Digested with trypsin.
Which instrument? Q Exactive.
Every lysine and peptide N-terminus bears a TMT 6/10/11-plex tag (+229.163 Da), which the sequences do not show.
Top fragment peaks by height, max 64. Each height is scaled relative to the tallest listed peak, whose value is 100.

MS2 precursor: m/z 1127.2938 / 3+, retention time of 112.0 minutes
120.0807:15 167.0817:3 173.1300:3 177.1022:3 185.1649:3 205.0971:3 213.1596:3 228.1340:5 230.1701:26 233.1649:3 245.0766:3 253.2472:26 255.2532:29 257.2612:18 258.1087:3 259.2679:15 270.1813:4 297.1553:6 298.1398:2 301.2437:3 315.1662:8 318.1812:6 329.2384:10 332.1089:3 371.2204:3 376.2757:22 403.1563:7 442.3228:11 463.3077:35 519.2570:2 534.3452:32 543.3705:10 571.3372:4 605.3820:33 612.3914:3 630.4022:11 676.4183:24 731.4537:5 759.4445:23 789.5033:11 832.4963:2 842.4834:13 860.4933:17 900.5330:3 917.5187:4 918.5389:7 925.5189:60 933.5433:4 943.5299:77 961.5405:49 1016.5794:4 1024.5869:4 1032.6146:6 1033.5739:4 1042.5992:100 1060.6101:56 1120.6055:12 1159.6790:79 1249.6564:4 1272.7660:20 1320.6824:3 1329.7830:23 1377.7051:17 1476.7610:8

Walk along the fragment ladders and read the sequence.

Precursor at m/z 1127.2938 and 3+, hence neutral mass 3378.860 Da.

y-ion series, C-terminus onward, starting at 19.018 (water plus a proton):
y1 376.2757: +357.2579 = K(+229.16)
y2 463.3077: +87.0320 = S
y3 534.3452: +71.0375 = A
y4 605.3820: +71.0368 = A
y5 676.4183: +71.0363 = A
y6 789.5033: +113.0850 = L/I
y7 918.5389: +129.0356 = E
y8 1033.5739: +115.0350 = D
y9 1120.6055: +87.0316 = S
y10 1249.6564: +129.0509 = E
y11 1320.6824: +71.0260 = A
y12 1377.7051: +57.0227 = G
The last y ion falls 2002.16 short of MH+, which corresponds to residues left unassigned

b ladder, read from the N-terminal end, beginning with a proton (1.007):
b1 329.2384: +328.2311 = V with the terminal +229.16
b2 442.3228: +113.0844 = L/I
b3 543.3705: +101.0477 = T
b4 630.4022: +87.0317 = S
b5 759.4445: +129.0423 = E
b6 860.4933: +101.0488 = T
b7 961.5405: +101.0472 = T
b8 1060.6101: +99.0696 = V
b9 1159.6790: +99.0689 = V
b10 1272.7660: +113.0870 = L/I
b11 1329.7830: +57.0170 = G

Between the cleavages of b 1329.7830 and y 1377.7051, by the precursor mass: 673.39 = residues left unassigned

Result: VLTSETTVVLG<673.39>GAESDELAAASK, incomplete where a mass is shown. I and L are not distinguished.

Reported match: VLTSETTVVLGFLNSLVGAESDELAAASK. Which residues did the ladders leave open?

673.39: FLNSLV, 673.380 by calculation
The peptide's calculated mass is 3378.854 Da.

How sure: firm, 99%
Peak labels: 376.2757 -> y1+ +K; 463.3077 -> y2+ +S; 534.3452 -> y3+ +A; 605.3820 -> y4+ +A; 676.4183 -> y5+ +A; 789.5033 -> y6+ +L; 918.5389 -> y7+ +E; 1033.5739 -> y8+ +D; 1120.6055 -> y9+ +S; 1249.6564 -> y10+ +E; 1320.6824 -> y11+ +A; 1377.7051 -> y12+ +G; 329.2384 -> b1+ +V; 442.3228 -> b2+ +L; 543.3705 -> b3+ +T; 630.4022 -> b4+ +S; 759.4445 -> b5+ +E; 860.4933 -> b6+ +T; 961.5405 -> b7+ +T; 1060.6101 -> b8+ +V; 1159.6790 -> b9+ +V; 1272.7660 -> b10+ +L; 1329.7830 -> b11+ +G; 900.5330 -> y7-H2O+; 612.3914 -> b4-H2O+; 842.4834 -> b6-H2O+; 943.5299 -> b7-H2O+; 1042.5992 -> b8-H2O+; 301.2437 -> a1+; 731.4537 -> a5+; 832.4963 -> a6+; 933.5433 -> a7+; 1032.6146 -> a8+; 177.1022 -> int(GF-CO); 185.1649 -> int(VL-CO); 205.0971 -> int(GF); 213.1596 -> int(VL); 228.1340 -> int(LN); 245.0766 -> int(DE); 258.1087 -> int(GAE); 270.1813 -> int(VLG); 297.1553 -> int(LNS-H2O); 315.1662 -> int(LNS); 318.1812 -> int(LGF); 332.1089 -> int(ESD); 120.0807 -> immonium F; 230.1701 -> cleaved tag